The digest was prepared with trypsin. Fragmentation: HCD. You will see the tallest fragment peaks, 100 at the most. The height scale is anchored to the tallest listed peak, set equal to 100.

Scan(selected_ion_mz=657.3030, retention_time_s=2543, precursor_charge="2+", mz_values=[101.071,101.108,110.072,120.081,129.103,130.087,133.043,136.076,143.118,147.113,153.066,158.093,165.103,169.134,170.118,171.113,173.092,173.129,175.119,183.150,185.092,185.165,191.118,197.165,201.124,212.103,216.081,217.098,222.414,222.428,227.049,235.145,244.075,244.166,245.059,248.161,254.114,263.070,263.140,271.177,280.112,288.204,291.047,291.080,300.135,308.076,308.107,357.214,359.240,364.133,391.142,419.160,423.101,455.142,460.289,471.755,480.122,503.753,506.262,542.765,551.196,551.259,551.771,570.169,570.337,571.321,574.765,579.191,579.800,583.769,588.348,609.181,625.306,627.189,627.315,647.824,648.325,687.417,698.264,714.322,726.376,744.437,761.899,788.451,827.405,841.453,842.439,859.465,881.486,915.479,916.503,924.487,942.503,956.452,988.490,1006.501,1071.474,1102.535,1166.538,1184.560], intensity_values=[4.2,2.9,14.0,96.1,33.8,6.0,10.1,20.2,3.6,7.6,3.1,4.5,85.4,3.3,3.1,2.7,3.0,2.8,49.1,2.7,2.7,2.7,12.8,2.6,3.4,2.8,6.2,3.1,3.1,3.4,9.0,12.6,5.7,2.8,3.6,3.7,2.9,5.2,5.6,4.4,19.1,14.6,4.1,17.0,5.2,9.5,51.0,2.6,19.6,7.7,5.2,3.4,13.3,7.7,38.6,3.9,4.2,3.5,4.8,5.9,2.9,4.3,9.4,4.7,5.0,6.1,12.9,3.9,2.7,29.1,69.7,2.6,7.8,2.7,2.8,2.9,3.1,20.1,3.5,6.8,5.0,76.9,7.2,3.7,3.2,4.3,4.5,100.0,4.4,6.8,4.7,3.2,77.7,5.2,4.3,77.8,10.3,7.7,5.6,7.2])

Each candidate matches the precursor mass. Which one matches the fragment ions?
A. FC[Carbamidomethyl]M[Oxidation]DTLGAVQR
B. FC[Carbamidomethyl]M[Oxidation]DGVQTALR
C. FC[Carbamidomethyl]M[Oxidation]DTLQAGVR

FC[Carbamidomethyl]M[Oxidation]DGVQTALR, labeled B.

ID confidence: very strong
Assignments:
mz,ion
101.071,immonium Q
120.081,immonium F
133.043,immonium C(cam)
158.093,y1-17
173.092,int. TA
175.119,y1
263.070,int. M[Oxidation]D
271.177,y2-17
280.112,a2
288.204,y2
308.076,int. C[Carbamidomethyl]M[Oxidation]
308.107,b2
359.240,y3
391.142,b3-64
419.160,int. M[Oxidation]DGV
423.101,int. C[Carbamidomethyl]M[Oxidation]D
455.142,b3
460.289,y4
471.755,y9-64^2
480.122,int. C[Carbamidomethyl]M[Oxidation]DG
503.753,y9^2
551.771,y10-64^2
570.169,b4
570.337,y5-18
571.321,y5-17
574.765,y10-18^2
583.769,y10^2
588.348,y5
609.181,b5-18
625.306,precursor-64^2
627.189,b5
687.417,y6
744.437,y7
841.453,y8-18
842.439,y8-17
859.465,y8
942.503,y9-64
988.490,y9-18
1006.501,y9
1102.535,y10-64
1166.538,y10